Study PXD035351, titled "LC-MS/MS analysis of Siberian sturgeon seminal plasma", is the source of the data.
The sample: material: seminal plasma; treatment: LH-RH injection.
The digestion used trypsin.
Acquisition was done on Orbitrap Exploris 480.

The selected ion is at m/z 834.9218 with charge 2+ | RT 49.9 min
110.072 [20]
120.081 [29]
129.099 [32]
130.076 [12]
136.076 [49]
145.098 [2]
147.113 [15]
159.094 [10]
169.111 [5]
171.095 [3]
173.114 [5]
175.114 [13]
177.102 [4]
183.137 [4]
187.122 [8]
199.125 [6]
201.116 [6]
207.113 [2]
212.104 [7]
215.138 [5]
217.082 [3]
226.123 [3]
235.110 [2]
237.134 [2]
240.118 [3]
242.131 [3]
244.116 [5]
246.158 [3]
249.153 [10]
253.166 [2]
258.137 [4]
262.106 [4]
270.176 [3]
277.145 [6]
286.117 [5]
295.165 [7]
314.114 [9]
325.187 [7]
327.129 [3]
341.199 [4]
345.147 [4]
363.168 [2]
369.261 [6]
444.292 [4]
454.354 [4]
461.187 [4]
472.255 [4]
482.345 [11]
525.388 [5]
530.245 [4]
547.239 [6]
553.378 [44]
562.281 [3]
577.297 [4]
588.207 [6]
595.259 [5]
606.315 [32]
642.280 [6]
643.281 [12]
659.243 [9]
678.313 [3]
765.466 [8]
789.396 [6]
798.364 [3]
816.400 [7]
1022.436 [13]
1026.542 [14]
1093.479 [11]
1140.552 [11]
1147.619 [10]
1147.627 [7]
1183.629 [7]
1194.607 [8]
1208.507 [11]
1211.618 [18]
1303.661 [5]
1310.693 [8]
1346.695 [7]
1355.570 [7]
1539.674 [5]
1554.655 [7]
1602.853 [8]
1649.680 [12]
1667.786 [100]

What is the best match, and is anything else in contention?
#1 RLVLAPDNM(ox)NAYLY: 0.99

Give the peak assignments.
295.17 (y(2)) | 369.26 (b(3)) | 482.35 (b(4)) | 553.38 (b(5)) | 765.47 (b(7)) | 1026.54 (b(9)) | 1211.62 (b(11)) | 606.32 (b(11)^2) | 253.17 (b(2)-NH3) | 562.28 (b(10)-NH3^2) | 1147.62 (b(11)-CH4SO) | 1194.61 (b(11)-NH3) | 1310.69 (b(12)-CH4SO) | 525.39 (a(5)) | 1183.63 (a(11)) | 327.13 (internal PDN) | 588.21 (internal PDNM(ox)N) | 659.24 (internal PDNM(ox)NA) | 136.08 (imm Y)